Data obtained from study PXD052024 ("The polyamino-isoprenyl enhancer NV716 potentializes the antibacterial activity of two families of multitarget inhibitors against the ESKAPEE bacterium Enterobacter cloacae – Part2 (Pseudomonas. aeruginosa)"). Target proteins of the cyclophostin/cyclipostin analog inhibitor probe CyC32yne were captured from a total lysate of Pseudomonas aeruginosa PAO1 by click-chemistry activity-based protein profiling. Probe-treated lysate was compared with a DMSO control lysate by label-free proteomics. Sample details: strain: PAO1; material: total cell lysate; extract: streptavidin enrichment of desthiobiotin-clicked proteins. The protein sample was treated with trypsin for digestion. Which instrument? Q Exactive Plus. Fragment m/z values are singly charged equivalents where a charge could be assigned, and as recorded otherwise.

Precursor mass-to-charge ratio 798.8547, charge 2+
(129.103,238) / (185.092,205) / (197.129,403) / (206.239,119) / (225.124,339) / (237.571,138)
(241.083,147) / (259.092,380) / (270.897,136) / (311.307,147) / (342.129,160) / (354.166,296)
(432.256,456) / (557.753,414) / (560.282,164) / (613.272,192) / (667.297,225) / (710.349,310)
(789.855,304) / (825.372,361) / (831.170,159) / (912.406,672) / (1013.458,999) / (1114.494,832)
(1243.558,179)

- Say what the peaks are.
  432.256 = y3 +REK | 710.349 = y5 +YD | 825.372 = y6 +D | 912.406 = y7 +S | 1013.458 = y8 +T | 1114.494 = y9 +T | 557.753 = y9++ | 1243.558 = y10 +E | 225.124 = b2 +(-17.03)-QI | 354.166 = b3 +E | 129.103 = y1-H2O | 613.272 = y10-H2O++ | 667.297 = b6-H2O | 197.129 = a2 | 789.855 = prec-H2O++ | 241.083 = int EE-H2O | 259.092 = int EE

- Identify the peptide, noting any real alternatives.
  (-17.03)-QIEETTSDYDREK (99%)

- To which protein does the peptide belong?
  Chaperonin GroEL (groEL, P30718), residues 352 to 364.

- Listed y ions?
  y3, y5, y6, y7, y8, y9 and y10.